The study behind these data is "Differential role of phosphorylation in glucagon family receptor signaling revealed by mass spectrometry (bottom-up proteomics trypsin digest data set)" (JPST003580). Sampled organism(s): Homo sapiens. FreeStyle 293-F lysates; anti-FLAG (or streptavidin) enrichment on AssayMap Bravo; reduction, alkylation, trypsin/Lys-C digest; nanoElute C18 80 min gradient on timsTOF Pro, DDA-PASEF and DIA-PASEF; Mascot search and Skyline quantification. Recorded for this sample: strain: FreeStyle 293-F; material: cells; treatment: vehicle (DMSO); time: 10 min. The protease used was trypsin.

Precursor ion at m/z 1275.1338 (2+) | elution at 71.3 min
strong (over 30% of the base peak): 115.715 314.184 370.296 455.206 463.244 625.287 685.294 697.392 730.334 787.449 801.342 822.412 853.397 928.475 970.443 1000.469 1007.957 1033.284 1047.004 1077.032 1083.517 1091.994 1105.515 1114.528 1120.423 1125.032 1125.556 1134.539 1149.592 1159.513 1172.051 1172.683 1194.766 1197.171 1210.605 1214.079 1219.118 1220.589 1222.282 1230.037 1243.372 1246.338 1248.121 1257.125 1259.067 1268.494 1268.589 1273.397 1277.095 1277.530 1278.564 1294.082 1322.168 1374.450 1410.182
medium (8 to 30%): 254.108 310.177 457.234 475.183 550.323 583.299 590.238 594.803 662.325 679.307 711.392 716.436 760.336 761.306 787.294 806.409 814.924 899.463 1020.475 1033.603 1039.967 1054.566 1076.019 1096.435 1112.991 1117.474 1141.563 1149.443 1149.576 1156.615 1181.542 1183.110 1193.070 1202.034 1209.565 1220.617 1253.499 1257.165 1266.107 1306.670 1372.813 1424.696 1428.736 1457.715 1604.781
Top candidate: [+57.0215]-MPIPELDLSELEGLGLSDTATYK
ID confidence: 40%
Close rivals: -
Measured neutral mass: 2548.253 Da
Peaks accounted for:
1125.56 → y11+
853.40 → b7+
625.29 → b5+
1076.02 → y20++
583.30 → y5+
1266.11 → precursor-H2O++